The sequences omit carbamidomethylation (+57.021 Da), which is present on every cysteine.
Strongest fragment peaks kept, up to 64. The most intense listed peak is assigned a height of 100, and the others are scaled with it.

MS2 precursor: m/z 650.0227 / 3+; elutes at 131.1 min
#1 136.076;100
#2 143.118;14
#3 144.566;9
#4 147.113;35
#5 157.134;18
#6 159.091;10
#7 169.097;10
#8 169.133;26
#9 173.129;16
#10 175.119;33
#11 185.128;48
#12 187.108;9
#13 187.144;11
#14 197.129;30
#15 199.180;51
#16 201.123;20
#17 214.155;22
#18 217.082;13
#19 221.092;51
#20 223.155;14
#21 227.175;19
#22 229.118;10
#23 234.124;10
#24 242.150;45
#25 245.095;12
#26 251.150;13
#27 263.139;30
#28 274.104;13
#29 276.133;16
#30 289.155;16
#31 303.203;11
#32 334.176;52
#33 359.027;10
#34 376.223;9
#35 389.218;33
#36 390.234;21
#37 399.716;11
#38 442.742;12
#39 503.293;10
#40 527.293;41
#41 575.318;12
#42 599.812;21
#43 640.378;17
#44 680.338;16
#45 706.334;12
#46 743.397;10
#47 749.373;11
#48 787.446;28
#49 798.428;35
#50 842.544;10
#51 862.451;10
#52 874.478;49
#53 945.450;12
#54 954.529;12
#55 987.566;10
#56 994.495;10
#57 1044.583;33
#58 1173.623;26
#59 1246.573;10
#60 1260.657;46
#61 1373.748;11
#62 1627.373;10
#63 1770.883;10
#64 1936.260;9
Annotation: 147.113 -> y1 | 303.203 -> y3 | 390.234 -> y4 | 527.293 -> y5 | 640.378 -> y6 | 787.446 -> y7 | 874.478 -> y8 | 987.566 -> y9 | 1044.583 -> y10 | 1173.623 -> y11 | 1260.657 -> y12 | 1373.748 -> y13 | 221.092 -> b2 | 334.176 -> b3 | 575.318 -> b5 | 187.108 -> y4-NH3++ | 173.129 -> internal-IS-CO | 199.180 -> internal-LL-CO | 201.123 -> internal-IS | 214.155 -> internal-LQ-CO | 217.082 -> internal-SE | 223.155 -> internal-LH-CO | 227.175 -> internal-LL | 242.150 -> internal-LQ | 251.150 -> internal-LH | 274.104 -> internal-SEG | 136.076 -> immonium Y
Putative IDs: {"YGLLQISEGLSFLHSGVK": 0.99}
Calculated monoisotopic mass: 1947.0466 Da; Backbone bonds with an ion: 14 of 17; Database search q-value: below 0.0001; Source protein: SCY1 like pseudokinase 2 (scyl2, A0A8P4KAL4); Location: 156-173; Precursor neutral mass: 1947.046 Da; Residues the ladder does not order: Y1-G2, L4-Q5, G16-V17

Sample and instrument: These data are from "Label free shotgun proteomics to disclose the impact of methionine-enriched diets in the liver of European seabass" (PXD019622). Species sampled: Dicentrarchus labrax. Experimental condition: material: liver; time: 85 days of feeding. For digestion, trypsin was used. Instrument: Q Exactive.